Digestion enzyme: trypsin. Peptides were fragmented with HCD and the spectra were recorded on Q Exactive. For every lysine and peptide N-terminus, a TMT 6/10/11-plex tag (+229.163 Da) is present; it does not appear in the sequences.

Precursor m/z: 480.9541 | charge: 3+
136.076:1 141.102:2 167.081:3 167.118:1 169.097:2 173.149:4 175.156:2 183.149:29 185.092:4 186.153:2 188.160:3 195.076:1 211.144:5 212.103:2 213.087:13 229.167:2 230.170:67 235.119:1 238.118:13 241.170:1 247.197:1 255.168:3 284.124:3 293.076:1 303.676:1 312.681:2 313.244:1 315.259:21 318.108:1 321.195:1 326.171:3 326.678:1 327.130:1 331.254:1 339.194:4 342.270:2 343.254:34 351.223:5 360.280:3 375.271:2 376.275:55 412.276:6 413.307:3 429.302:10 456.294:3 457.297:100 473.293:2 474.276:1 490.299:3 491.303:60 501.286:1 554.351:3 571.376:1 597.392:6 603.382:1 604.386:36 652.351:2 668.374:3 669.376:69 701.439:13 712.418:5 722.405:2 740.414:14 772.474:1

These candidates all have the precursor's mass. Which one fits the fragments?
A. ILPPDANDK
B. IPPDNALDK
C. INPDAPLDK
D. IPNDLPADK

C = INPDAPLDK. b and y ions matched to peaks: 3 for A, 5 for B, 11 for C and 7 for D.

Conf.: 99%
Explained peaks: {"AP-CO internal": 141.102, "AP internal": 169.097, "PL-CO internal": 183.149, "PD-CO internal": 185.092, "PL internal": 211.144, "NP internal": 212.103, "PD internal": 213.087, "tag ion": 230.170, "PDA internal": 284.124, "a1": 315.259, "PLD internal": 326.171, "NPD internal": 327.130, "b1": 343.254, "y4^2": 351.223, "y1": 376.275, "a2": 429.302, "b2": 457.297, "y2-H2O": 473.293, "y2-NH3": 474.276, "y2": 491.303, "b3": 554.351, "y3": 604.386, "b4-NH3": 652.351, "b4": 669.376, "y4": 701.439, "a5": 712.418, "b5-H2O": 722.405, "b5": 740.414, "y5": 772.474}